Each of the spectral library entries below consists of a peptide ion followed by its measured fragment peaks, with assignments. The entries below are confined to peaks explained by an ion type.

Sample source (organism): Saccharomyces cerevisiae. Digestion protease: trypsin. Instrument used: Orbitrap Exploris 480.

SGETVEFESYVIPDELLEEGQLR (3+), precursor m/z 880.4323
120.08:8.6 immonium F
136.08:17.5 immonium Y
175.12:11.7 y1
213.09:27.3 int. PD
342.13:28.2 int. PDE
455.22:19.9 int. IPDE
473.28:22.6 y4
568.30:5.4 int. PDELL
585.26:6.5 b6-H2O
602.33:24.9 y5
603.25:7.6 b6
640.83:7.2 y11-H2O++
649.83:30.0 y11++
731.37:56.0 y6
844.45:47.6 y7
948.40:13.3 b9-H2O
957.53:22.0 y8
966.39:5.8 b9
1086.58:15.3 y9
1111.45:10.2 b10-H2O
1129.47:6.1 b10
1201.62:14.3 y10
1228.54:9.3 b11
1298.66:100.0 y11
1341.62:6.4 b12
1411.76:6.2 y12
Probability: 99%

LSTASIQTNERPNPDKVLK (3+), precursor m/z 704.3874
129.10:19.0 y1-H2O
145.10:8.9 int. TA-CO
147.11:12.2 y1
173.09:8.8 int. TA
173.13:35.9 a2
183.11:10.3 b2-H2O
201.12:17.5 b2
260.20:17.8 y2
284.16:30.3 b3-H2O
359.27:9.7 y3
487.36:15.3 y4
655.37:7.4 y11++
760.91:11.0 y13-H2O++
761.40:21.1 y13-NH3++
769.92:68.7 y13++
826.45:39.8 y14++
860.96:8.7 y15-H2O++
861.47:11.2 y15-NH3++
869.98:100.0 y15++
896.49:7.6 y16-H2O++
905.50:47.0 y16++
947.00:9.8 y17-H2O++
956.02:57.6 y17++
990.55:7.3 y18-H2O++
999.54:59.1 y18++
1410.78:8.4 y12
Probability: 99%